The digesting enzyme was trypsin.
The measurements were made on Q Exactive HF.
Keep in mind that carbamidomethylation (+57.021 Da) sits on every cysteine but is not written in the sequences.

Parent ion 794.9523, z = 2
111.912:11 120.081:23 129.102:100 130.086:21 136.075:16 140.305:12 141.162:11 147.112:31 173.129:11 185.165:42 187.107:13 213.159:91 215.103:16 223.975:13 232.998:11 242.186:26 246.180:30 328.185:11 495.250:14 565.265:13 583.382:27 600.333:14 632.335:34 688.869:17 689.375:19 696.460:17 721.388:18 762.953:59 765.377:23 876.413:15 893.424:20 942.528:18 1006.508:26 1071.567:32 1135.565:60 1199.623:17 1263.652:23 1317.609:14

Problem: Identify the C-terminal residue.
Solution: Lysine, written K.

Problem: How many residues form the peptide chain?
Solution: A total of 14 residues.

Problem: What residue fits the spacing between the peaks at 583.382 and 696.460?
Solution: Difference 113.078, in line with leucine or isoleucine (L/I) (residue mass 113.084).

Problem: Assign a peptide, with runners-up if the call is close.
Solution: VLIKELQSLGM(ox)DVK
Estimated confidence: 0.99
Next best: none found

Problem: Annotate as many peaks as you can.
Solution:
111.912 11 ?
120.081 23 ?
129.102 100 y1-H2O
130.086 21 y1-NH3
136.075 16 ?
140.305 12 ?
141.162 11 ?
147.112 31 y1
173.129 11 ?
185.165 42 a2
187.107 13 DV-CO internal
213.159 91 b2
215.103 16 DV internal
223.975 13 ?
232.998 11 ?
242.186 26 IK internal
246.180 30 y2
328.185 11 ?
495.250 14 y9-NH3++
565.265 13 y5
583.382 27 b5
600.333 14 y11-CH4SO++
632.335 34 y11++
688.869 17 y12++
689.375 19 y12++ iso1
696.460 17 b6
721.388 18 ?
762.953 59 parent-CH4SO++
765.377 23 y7
876.413 15 y8-NH3
893.424 20 y8
942.528 18 ?
1006.508 26 y9
1071.567 32 y10-CH4SO
1135.565 60 y10
1199.623 17 ?
1263.652 23 y11
1317.609 14 ?

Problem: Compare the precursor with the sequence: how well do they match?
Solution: From the calculated m/z, 794.9526, an error of -0.3 ppm follows.

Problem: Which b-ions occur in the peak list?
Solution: b2, b5 and b6.

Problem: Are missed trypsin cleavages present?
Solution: Missed sites: 1, after K4.